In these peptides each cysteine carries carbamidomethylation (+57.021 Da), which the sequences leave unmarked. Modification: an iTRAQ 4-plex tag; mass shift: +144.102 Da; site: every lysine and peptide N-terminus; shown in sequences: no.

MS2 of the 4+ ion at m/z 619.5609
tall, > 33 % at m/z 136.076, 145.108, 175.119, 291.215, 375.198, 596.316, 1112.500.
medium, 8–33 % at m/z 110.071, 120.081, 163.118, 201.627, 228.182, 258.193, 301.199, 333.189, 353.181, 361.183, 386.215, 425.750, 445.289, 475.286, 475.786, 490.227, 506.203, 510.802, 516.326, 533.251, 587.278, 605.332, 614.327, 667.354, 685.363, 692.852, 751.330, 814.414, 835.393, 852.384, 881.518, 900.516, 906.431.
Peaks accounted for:
* 175.119 = y1 +R
* 375.198 = y3 +AE
* 490.227 = y4 +D
* 751.330 = y6 +NF
* 852.384 = y7 +T
* 1112.500 = y9 +PY
* 692.852 = y10++ +K
* 814.414 = y13++ +GSV
* 333.189 = b2 +ST
* 614.327 = b5 +PPS
* 685.363 = b6 +A
* 596.316 = b5-H2O
* 667.354 = b6-H2O
* 353.181 = int PPSA
* 516.326 = int GSVK
* 120.081 = F immonium
* 136.076 = Y immonium
* 145.108 = whole tag
Possible sequences:
1) STPPSAYGSVKPYTNFDAER (confidence 90%)
Molecular formula: C105[13C]6H167N27[15N]2O35 | Calculated monoisotopic mass: 2474.2321 Da | Precursor error: -7.1 ppm | Share of listed intensity explained: 62% | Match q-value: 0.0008 | Protein match: Annexin A2 (Anxa2, P07356) | Peptide ends: one end was not made by the enzyme

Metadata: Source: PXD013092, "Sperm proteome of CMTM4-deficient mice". The sample was taken from Mus musculus. Sample details: material: sperm; itraq mix: Cmtm4 knockout and wild type. Proteins were proteolysed with trypsin. The peptides were measured on Q Exactive.